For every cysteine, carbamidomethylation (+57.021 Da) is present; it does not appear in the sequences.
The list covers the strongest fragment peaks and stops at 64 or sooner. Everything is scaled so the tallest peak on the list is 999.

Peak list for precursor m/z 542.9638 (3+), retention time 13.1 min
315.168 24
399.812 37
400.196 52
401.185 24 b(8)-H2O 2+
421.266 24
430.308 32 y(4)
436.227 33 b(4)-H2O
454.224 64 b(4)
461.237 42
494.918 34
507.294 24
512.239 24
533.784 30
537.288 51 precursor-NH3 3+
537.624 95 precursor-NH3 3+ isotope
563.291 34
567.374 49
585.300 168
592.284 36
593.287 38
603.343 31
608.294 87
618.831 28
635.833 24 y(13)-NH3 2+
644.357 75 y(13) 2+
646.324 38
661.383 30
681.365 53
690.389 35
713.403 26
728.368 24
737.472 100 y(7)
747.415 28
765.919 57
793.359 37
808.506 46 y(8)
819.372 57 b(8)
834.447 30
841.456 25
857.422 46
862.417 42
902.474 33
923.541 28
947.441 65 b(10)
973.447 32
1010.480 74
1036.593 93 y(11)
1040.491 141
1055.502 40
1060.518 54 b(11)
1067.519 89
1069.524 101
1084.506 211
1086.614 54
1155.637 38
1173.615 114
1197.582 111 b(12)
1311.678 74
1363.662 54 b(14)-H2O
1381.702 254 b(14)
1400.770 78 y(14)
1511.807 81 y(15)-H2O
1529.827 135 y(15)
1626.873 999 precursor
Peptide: PEINHGGNAGLHLAVK
Conf.: 99%
Alternatives: nothing close
Calculated monoisotopic mass: 1625.8638 Da; Intensity explained: 53%; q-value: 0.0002; Cleavage: one end was not made by the enzyme; Residues whose order the peaks leave open: G6-N8, L13-A14, V15-K16

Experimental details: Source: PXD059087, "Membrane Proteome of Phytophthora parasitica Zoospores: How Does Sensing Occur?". Organism of origin: Phytophthora nicotianae. The sample: material: zoospore flagella membrane fraction; time: zoospore stage; medium: V8 liquid medium, then 2% water agar for 7 days, zoospores released in water; extract: membrane-enriched (Mem-PER), SDS-PAGE gel band in-gel tryptic digest. Protein digestion was performed with trypsin. Source instrument: timsTOF Pro.